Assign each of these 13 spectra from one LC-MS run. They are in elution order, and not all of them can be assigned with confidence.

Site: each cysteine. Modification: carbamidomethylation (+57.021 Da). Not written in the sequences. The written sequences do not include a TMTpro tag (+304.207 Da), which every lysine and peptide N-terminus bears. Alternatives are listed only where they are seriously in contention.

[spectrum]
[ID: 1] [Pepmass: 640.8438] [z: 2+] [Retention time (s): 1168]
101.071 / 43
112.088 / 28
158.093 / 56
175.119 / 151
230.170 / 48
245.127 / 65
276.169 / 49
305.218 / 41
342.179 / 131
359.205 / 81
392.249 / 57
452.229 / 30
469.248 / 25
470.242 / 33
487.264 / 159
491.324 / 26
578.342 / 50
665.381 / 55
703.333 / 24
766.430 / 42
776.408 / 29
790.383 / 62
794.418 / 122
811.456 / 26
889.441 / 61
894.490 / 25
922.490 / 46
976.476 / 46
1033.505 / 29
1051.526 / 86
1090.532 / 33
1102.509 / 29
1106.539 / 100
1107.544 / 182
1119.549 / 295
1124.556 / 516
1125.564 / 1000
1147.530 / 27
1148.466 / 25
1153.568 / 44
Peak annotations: 101.07 Q immonium | 112.09 R-NH3 immonium | 158.09 y(1)-NH3 | 175.12 y(1) | 245.13 y(2)-NH3 | 305.22 tag ion | 342.18 y(3)-NH3 | 359.21 y(3) | 392.25 b(1) | 469.25 y(4)-H2O | 470.24 y(4)-NH3 | 487.26 y(4) | 491.32 b(2) | 578.34 b(3) | 665.38 b(4) | 703.33 y(6) | 766.43 a(5) | 776.41 b(5)-H2O | 790.38 y(7) | 794.42 b(5) | 889.44 y(8) | 894.49 a(6) | 922.49 b(6)
Plausible peptides:
* SVSSEQPSR (prob. 99%)
Modified residues: only the fixed ones; Precursor error: +2.9 ppm; Intensity explained: 36%; Source protein: SH2 domain-containing adapter protein D (Shd, O88834); Location: 125-133; Taxon: Mus musculus; Stretches of unproven order: P7-S8

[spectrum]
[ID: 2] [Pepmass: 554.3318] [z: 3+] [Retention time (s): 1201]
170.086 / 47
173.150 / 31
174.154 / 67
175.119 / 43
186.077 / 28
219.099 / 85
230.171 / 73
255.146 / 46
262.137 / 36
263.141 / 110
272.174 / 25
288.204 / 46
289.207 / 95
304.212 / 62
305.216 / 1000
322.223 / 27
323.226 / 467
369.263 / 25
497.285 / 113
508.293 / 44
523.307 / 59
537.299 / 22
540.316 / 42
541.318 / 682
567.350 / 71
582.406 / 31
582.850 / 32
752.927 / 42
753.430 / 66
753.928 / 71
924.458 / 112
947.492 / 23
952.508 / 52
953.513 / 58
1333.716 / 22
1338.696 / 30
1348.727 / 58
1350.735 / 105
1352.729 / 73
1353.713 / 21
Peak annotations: 175.12 y(1) | 255.15 y(2)-NH3 | 272.17 y(2) | 305.22 tag ion | 369.26 b(1)^2+ | 497.29 y(4) | 582.85 b(5)^2+ | 924.46 y(8)
Plausible peptides:
* KPNSEPQPR (prob. 90%)
Modified residues: only the fixed ones; Precursor error: +11.0 ppm; Intensity explained: 34%; Source protein: Receptor-type tyrosine-protein phosphatase N2 (Ptprn2, P80560); Location: 446-454; Taxon: Mus musculus; Stretches of unproven order: P2-E5, P6-Q7

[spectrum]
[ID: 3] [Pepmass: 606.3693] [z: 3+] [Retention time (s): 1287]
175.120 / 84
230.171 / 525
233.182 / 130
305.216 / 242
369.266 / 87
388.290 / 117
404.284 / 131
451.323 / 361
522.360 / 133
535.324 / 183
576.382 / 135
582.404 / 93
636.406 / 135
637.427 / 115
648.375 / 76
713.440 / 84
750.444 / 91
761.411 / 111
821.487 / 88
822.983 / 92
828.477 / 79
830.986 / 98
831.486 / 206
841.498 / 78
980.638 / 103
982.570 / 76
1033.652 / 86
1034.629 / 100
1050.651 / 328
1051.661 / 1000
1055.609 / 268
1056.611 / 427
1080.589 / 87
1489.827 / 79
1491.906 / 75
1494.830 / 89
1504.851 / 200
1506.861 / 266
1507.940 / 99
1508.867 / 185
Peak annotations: 305.22 tag ion | 369.27 b(1)^2+ | 451.32 y(1) | 522.36 y(2) | 636.41 y(3) | 648.38 b(6)^2+ | 750.44 y(4) | 821.49 y(5) | 1080.59 y(7)
Plausible peptides:
* KMQANNAK (prob. 99%)
Modified residues: only the fixed ones; Precursor error: +2.7 ppm; Intensity explained: 19%; Source protein: Large ribosomal subunit protein eL29 (Rpl29, P47915); Location: 56-63; Taxon: Mus musculus; Stretches of unproven order: M2-Q3

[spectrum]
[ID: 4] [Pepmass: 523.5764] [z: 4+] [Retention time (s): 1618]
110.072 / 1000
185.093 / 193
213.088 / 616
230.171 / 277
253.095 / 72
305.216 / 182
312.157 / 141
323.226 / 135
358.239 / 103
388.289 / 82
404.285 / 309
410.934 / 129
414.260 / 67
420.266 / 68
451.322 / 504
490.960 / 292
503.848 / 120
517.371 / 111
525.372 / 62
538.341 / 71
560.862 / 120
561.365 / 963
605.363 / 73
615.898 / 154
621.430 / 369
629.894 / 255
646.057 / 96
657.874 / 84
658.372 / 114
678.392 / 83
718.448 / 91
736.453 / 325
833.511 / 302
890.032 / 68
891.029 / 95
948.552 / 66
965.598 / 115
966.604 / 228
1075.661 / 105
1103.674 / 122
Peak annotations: 110.07 H immonium | 185.09 internal PD-CO | 213.09 internal PD | 253.10 internal DH | 305.22 tag ion | 312.16 internal PDV | 404.29 b(1) | 420.27 b(6)^3+ | 451.32 y(1) | 490.96 b(8)^3+ | 503.85 b(4)^2+ | 517.37 b(2) | 561.37 b(5)^2+ | 605.36 internal GKD | 621.43 y(3) | 629.89 b(6)^2+ | 718.45 y(4)-H2O | 736.45 y(4) | 833.51 y(5)
Plausible peptides:
* VLGKDHPDVAK (prob. 99%)
Modified residues: only the fixed ones; Precursor error: +4.6 ppm; Intensity explained: 72%; Source protein: Kinesin light chain 1 (Klc1, O88447); Location: 328-338; Taxon: Mus musculus; Stretches of unproven order: G3-K4, V9-A10

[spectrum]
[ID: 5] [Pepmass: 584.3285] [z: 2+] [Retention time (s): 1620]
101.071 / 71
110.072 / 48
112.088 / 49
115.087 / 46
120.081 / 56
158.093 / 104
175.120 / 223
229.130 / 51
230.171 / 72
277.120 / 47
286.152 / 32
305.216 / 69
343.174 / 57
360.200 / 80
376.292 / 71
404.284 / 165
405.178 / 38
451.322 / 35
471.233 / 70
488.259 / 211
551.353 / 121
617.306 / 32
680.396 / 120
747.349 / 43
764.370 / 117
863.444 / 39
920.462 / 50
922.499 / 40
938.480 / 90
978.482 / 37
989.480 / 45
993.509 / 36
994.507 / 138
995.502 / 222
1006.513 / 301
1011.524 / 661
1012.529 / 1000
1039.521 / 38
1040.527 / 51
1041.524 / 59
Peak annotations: 101.07 Q immonium | 112.09 R-NH3 immonium | 120.08 F immonium | 158.09 y(1)-NH3 | 175.12 y(1) | 229.13 y(2)-NH3 | 286.15 y(3)-NH3 | 305.22 tag ion | 343.17 y(4)-NH3 | 360.20 y(4) | 376.29 a(1) | 404.28 b(1) | 405.18 internal FEQ | 471.23 y(5)-NH3 | 488.26 y(5) | 551.35 b(2) | 617.31 y(6) | 680.40 b(3) | 747.35 y(7)-NH3 | 764.37 y(7) | 922.50 b(6)
Plausible peptides:
* VFEQGGAR (prob. 99%)
Modified residues: only the fixed ones; Precursor error: +4.8 ppm; Intensity explained: 38%; Source protein: Iron-sulfur cluster assembly 2 homolog, mitochondrial (Isca2, Q9DCB8); Location: 98-105; Taxon: Mus musculus; Stretches of unproven order: none

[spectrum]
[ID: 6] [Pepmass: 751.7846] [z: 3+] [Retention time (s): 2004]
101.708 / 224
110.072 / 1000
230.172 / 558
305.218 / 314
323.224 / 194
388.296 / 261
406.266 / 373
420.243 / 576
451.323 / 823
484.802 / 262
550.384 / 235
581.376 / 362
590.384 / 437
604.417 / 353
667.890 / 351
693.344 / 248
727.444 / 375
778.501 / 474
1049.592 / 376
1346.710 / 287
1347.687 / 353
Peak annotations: 110.07 H immonium | 305.22 tag ion | 406.27 b(1) | 451.32 y(1) | 484.80 b(7)^2+ | 550.38 y(2) | 590.38 b(3) | 727.44 b(4) | 778.50 y(4)
Plausible peptides:
* TALHVAAAEGHIEVVK (prob. 90%)
Modified residues: only the fixed ones; Precursor error: +8.1 ppm; Intensity explained: 51%; Source protein: Glutaminase liver isoform, mitochondrial (Gls2, Q571F8); Location: 521-536; Taxon: Mus musculus; Stretches of unproven order: A2-L3, V5-A7, A8-I12, E13-V14

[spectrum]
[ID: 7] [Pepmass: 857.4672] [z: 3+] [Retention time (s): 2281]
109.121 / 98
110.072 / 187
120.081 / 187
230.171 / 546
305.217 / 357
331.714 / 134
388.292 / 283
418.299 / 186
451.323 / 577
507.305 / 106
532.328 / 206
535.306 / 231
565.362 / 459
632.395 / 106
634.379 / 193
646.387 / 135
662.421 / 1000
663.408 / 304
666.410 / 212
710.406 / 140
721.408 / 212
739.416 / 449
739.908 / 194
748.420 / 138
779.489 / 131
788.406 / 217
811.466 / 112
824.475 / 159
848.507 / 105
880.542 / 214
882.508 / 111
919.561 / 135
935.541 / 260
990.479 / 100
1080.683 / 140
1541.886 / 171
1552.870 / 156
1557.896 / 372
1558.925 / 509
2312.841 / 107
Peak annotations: 110.07 H immonium | 120.08 F immonium | 305.22 tag ion | 418.30 b(1) | 451.32 y(1) | 565.36 b(2) | 662.42 b(3) | 882.51 b(5) | 935.54 b(6)-H2O
Plausible peptides:
* IFPYGAIQFMAFEHYK (prob. 90%)
Modified residues: only the fixed ones; Precursor error: +4.2 ppm; Intensity explained: 34%; Source protein: Solute carrier family 25 member 16 (Slc25a16, Q8C0K5); Location: 103-118; Taxon: Mus musculus; Stretches of unproven order: Y4-G5, A6-Y15

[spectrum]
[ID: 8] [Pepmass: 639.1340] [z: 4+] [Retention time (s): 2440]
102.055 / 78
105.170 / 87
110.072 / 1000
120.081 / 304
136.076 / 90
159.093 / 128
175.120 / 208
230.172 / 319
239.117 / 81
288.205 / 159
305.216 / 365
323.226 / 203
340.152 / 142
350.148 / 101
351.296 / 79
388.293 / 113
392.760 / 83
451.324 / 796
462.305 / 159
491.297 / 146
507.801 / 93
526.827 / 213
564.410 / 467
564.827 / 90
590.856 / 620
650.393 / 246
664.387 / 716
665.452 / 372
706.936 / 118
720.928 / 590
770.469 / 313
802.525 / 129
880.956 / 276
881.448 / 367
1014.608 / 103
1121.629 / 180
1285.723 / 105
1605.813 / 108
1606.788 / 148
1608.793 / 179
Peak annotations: 102.06 E immonium | 110.07 H immonium | 120.08 F immonium | 159.09 W immonium | 239.12 internal HT | 305.22 tag ion | 350.15 internal PDH | 392.76 y(4)-H2O^2+ | 451.32 y(1) | 462.31 b(2)^2+ | 491.30 b(1) | 507.80 y(6)^2+ | 526.83 b(3)^2+ | 564.41 y(2) | 590.86 b(4)^2+ | 664.39 b(5)^2+ | 665.45 y(3) | 720.93 b(6)^2+ | 770.47 b(7)^2+ | 802.53 y(4) | 1014.61 y(6)
Plausible peptides:
* WKEQFLVPDHTIK (prob. 99%)
Modified residues: only the fixed ones; Precursor error: +5.2 ppm; Intensity explained: 68%; Source protein: Glucose-induced degradation protein 4 homolog (Gid4, Q9CPY6); Location: 152-164; Taxon: Mus musculus; Stretches of unproven order: P8-D9

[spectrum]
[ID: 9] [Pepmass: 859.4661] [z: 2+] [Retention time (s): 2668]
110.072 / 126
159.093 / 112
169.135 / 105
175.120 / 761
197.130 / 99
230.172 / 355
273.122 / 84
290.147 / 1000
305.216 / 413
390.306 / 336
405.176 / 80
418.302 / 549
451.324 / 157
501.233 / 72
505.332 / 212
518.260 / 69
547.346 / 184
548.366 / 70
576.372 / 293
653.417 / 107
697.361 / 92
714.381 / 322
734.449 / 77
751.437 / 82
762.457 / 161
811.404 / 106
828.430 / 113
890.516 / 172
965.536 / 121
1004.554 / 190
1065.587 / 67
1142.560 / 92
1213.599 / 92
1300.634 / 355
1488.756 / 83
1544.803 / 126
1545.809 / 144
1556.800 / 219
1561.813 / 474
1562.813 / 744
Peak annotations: 159.09 W immonium | 169.14 internal PV-CO | 175.12 y(1) | 197.13 internal PV | 273.12 y(2)-NH3 | 290.15 y(2) | 305.22 tag ion | 390.31 a(1) | 405.18 y(3) | 418.30 b(1) | 501.23 y(4)-NH3 | 505.33 b(2) | 518.26 y(4) | 576.37 b(3) | 697.36 y(6)-NH3 | 714.38 y(6) | 762.46 b(4) | 811.40 y(7)-NH3 | 828.43 y(7) | 890.52 b(5) | 1004.55 b(6) | 1142.56 y(9) | 1213.60 y(10) | 1300.63 y(11)
Plausible peptides:
* ISAWQNPVLDDR (prob. 99%)
Modified residues: only the fixed ones; Precursor error: +3.3 ppm; Intensity explained: 65%; Source protein: Non-lysosomal glucosylceramidase (Gba2, Q69ZF3); Location: 450-461; Taxon: Mus musculus; Stretches of unproven order: P7-V8

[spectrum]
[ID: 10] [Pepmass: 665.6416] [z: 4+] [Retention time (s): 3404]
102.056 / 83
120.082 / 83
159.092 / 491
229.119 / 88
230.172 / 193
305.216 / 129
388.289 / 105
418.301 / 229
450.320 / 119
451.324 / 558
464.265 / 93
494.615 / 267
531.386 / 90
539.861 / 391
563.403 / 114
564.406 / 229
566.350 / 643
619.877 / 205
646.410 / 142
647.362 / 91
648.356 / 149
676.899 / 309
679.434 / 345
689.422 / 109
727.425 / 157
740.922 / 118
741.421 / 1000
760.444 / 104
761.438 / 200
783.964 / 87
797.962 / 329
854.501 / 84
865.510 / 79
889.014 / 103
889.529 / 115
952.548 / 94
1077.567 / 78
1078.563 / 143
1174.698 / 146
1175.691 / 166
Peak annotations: 102.06 E immonium | 159.09 W immonium | 229.12 internal LD | 305.22 tag ion | 418.30 b(1) | 451.32 y(1) | 531.39 b(2) | 539.86 b(4)^2+ | 566.35 y(2) | 619.88 b(5)^2+ | 646.41 b(3) | 676.90 b(6)^2+ | 679.43 y(3) | 741.42 b(7)^2+ | 797.96 b(8)^2+ | 854.50 b(9)^2+ | 865.51 y(4) | 889.01 b(10)-H2O^2+ | 952.55 y(5)
Plausible peptides:
* ILDKCNEIISWLDK (prob. 99%)
Modified residues: only the fixed ones; Precursor error: +5.1 ppm; Intensity explained: 65%; Source protein: Heat shock cognate 71 kDa protein (Hspa8, P63017); Location: 570-583; Taxon: Mus musculus; Stretches of unproven order: none

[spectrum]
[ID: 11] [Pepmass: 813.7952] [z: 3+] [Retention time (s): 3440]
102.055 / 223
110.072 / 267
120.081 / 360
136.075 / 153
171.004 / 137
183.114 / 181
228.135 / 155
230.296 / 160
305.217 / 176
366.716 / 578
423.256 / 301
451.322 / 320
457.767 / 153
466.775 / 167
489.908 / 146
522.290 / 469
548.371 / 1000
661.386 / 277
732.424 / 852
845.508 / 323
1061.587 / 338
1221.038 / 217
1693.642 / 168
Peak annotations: 102.06 E immonium | 305.22 tag ion | 451.32 y(1) | 548.37 y(2) | 661.39 b(3) | 732.42 b(4) | 845.51 b(5) | 1061.59 b(7)
Plausible peptides:
* VEQALSEVASSLQSSAPK (prob. 90%)
Modified residues: only the fixed ones; Precursor error: +5.1 ppm; Intensity explained: 49%; Source protein: Tetratricopeptide repeat protein 7B (Ttc7b, E9Q6P5); Location: 668-685; Taxon: Mus musculus; Stretches of unproven order: V1-Q3, S6-E7, V8-A16

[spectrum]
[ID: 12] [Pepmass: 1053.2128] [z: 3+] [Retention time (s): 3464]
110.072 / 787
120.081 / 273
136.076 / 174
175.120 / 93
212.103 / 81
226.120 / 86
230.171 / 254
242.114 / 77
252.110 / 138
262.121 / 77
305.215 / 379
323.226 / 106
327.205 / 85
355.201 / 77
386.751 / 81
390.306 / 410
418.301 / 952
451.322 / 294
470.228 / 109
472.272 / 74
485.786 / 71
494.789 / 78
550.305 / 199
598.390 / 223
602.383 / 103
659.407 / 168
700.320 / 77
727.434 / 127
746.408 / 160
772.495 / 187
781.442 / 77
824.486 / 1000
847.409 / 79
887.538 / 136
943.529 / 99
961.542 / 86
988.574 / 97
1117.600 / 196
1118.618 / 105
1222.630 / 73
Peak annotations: 110.07 H immonium | 120.08 F immonium | 242.11 internal PSG | 262.12 internal FN | 305.22 tag ion | 355.20 internal PSGI | 390.31 a(1) | 418.30 b(1) | 451.32 y(1) | 470.23 internal PSGID | 472.27 y(5)-H2O^2+ | 598.39 y(2) | 602.38 b(3) | 659.41 b(4) | 727.43 y(3) | 772.50 b(5) | 824.49 y(4) | 943.53 y(5)-H2O | 961.54 y(5) | 988.57 b(7) | 1117.60 b(8) | 1222.63 y(7)
Plausible peptides:
* LPSGIDTEFNLEALMCTHPEFK (prob. 99%)
Modified residues: only the fixed ones; Precursor error: +1.4 ppm; Intensity explained: 74%; Source protein: Constitutive coactivator of peroxisome proliferator-activated receptor gamma (Fam120b, Q6RI63); Location: 411-432; Taxon: Mus musculus; Stretches of unproven order: P2-S3, D6-T7, F9-M15, C16-T17

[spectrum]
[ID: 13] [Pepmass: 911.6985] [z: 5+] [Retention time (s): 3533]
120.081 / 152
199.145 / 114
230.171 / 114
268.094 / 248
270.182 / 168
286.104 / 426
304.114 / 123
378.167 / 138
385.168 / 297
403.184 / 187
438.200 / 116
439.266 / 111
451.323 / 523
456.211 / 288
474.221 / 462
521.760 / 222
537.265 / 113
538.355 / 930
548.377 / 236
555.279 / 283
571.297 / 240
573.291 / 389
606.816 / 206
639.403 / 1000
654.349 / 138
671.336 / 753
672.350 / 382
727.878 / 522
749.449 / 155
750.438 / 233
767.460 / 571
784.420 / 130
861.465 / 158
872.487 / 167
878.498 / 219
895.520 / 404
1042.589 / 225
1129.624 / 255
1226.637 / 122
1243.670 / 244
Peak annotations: 270.18 internal VAV | 521.76 b(6)^2+ | 571.30 b(7)^2+ | 606.82 b(8)^2+ | 671.34 b(9)^2+ | 727.88 b(10)^2+ | 784.42 b(4) | 861.47 b(13)-H2O^2+ | 872.49 y(8) | 1243.67 y(22)-NH3^2+
Plausible peptides:
* QVHDEEVAELLATLQASSQAAAEVDVAVAKPDLTSALR (prob. 60%)

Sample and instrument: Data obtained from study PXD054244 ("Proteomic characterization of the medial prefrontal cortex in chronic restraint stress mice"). Sample source (organism): Mus musculus. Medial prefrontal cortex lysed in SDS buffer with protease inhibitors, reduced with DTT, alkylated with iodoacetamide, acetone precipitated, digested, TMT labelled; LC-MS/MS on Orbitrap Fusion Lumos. Sample details: material: medial prefrontal cortex. Enzyme used for proteolysis: trypsin. The instrument in this experiment was Orbitrap Fusion Lumos.